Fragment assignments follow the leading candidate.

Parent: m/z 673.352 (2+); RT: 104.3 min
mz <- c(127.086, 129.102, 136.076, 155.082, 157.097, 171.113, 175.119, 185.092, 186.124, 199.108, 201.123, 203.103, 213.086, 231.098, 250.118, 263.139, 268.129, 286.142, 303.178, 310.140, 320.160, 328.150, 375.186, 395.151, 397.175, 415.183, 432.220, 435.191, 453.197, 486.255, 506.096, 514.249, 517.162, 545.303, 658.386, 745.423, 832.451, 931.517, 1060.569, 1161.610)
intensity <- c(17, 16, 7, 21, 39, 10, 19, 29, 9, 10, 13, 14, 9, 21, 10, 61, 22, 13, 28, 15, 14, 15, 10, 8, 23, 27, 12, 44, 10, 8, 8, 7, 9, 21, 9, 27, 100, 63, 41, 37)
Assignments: 175.119 = y1 +R, 303.178 = y2 +Q, 432.220 = y3 +E, 545.303 = y4 +L, 658.386 = y5 +I, 745.423 = y6 +S, 832.451 = y7 +S, 931.517 = y8 +V, 1060.569 = y9 +E, 1161.610 = y10 +T, 185.092 = b2 +SP, 286.142 = b3 +T, 415.183 = b4 +E, 514.249 = b5 +V, 268.129 = b3-H2O, 397.175 = b4-H2O, 157.097 = a2, 486.255 = a5, 171.113 = PT-CO internal, 199.108 = PT internal, 201.123 = SI internal, 203.103 = TE-CO internal, 213.086 = TE-H2O internal, 231.098 = TE internal, 310.140 = PTE-H2O internal, 328.150 = PTE internal
Putative peptide: SPTEVSSILEQR
Match confidence: 99%
PTMs: none
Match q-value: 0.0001
Protein: ATP synthase subunit alpha (AFUA_8G05320, Q4WC88)
Location: 50-61
Neutral mass: 1344.689 Da

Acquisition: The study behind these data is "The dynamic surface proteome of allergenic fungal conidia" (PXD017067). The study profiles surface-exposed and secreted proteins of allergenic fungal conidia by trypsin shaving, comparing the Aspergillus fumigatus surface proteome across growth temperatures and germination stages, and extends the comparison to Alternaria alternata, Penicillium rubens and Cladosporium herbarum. Sample conditions: strain: CEA10; material: resting conidia. The proteins were cleaved with trypsin. The measurements were made on Q Exactive.